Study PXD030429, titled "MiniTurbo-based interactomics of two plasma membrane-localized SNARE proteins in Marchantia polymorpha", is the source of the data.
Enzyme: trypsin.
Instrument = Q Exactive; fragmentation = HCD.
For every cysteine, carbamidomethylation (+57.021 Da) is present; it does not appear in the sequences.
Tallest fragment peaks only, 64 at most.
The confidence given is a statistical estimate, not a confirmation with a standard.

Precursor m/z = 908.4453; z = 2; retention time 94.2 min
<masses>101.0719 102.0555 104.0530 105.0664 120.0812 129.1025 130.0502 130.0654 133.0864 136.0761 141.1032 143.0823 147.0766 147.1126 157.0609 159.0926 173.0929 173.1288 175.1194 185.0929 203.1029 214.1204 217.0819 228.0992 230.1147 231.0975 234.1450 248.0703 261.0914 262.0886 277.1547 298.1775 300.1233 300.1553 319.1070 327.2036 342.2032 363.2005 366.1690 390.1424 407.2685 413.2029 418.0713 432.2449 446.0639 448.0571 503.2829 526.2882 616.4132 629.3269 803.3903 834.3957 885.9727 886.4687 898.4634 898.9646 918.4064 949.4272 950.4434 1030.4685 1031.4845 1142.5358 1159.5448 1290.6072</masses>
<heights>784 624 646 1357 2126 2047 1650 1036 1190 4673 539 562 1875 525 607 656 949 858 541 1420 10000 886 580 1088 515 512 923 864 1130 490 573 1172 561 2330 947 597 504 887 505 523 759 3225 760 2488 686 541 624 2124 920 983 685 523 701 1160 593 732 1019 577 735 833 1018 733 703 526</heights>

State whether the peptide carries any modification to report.
Yes, modified as follows: acetylation on the N-terminus.

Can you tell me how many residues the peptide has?
17 residues in total.

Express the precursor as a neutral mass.
1814.876 Da [(m/z − 1.00728) × 2].

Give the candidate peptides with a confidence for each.
(+42.01)-AALDLMQLDGDQAPTSK, probability 99%

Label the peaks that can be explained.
{"147.1126": "y(1)", "234.1450": "y(2)", "432.2449": "y(4)", "503.2829": "y(5)", "803.3903": "y(8)", "918.4064": "y(9)", "1031.4845": "y(10)", "1159.5448": "y(11)", "1290.6072": "y(12)", "185.0929": "b(2)", "298.1775": "b(3)", "413.2029": "b(4)", "526.2882": "b(5)", "898.4634": "b(8)", "129.1025": "y(1)-H2O", "1142.5358": "y(11)-NH3", "300.1553": "int. ALD", "342.2032": "int. LDL", "101.0719": "immonium Q", "104.0530": "immonium M"}

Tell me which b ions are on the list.
b2, b3, b4, b5 and b8.